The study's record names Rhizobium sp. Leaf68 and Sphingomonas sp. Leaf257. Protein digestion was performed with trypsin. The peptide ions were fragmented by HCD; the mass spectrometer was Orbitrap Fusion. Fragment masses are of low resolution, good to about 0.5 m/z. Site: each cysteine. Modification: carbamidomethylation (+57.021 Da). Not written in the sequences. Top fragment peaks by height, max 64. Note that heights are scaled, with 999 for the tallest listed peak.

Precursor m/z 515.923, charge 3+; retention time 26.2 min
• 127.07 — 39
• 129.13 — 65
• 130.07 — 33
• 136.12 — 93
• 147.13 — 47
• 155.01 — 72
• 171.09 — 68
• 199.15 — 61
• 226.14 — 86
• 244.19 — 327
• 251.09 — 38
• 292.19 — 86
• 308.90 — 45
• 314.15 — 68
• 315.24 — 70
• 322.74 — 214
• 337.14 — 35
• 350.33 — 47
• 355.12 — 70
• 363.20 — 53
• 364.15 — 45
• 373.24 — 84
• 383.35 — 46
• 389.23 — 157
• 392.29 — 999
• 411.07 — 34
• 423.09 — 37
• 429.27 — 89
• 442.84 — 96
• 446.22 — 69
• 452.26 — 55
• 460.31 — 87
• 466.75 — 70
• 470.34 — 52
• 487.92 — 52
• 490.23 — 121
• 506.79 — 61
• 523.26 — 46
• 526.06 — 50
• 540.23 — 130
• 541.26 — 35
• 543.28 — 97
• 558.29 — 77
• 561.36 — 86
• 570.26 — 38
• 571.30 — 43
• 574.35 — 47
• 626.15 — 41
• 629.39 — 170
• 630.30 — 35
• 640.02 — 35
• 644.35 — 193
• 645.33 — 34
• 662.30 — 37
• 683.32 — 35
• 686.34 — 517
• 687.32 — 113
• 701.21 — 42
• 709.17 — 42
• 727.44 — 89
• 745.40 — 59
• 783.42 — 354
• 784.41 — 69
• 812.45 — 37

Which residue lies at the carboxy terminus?
Lysine [K].

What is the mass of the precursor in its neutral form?
1544.747 Da = 3 × (m/z − 1.00728).

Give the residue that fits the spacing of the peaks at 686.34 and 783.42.
Subtraction gives 97.08, which matches the residue mass of proline (P) (97.05).

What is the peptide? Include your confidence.
TPYQATTPGAENAPK
How sure: secure, 99%
Other possibilities: none found

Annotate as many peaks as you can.
- y8++, 392.29
- y7, 686.34
- y8, 783.42
- y2, 244.19
- b6-H2O, 644.35
- y6, 629.39
- y5-H2O, 540.23
- b4, 490.23
- y7 iso1, 687.32
- b5-H2O, 543.28
- y9++, 442.84
- imm. Y, 136.12
- y4, 429.27
- b5, 561.36
- y2-H2O, 226.14
- b7-H2O++, 373.24
- y5, 558.29
- y3, 315.24
- y8 iso1, 784.41
- a2, 171.09
- y1-H2O, 129.13
- b2, 199.15
- b7-H2O, 745.40
- y1, 147.13
- b6, 662.30
- y6 iso1, 630.30

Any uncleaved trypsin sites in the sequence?
No, none.

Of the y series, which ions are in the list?
y1, y2, y3, y4, y5, y6, y7, y8 and y9.

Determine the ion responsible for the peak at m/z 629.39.
m/z 629.39 is y6: the last 6 residues (AENAPK), charge 1+.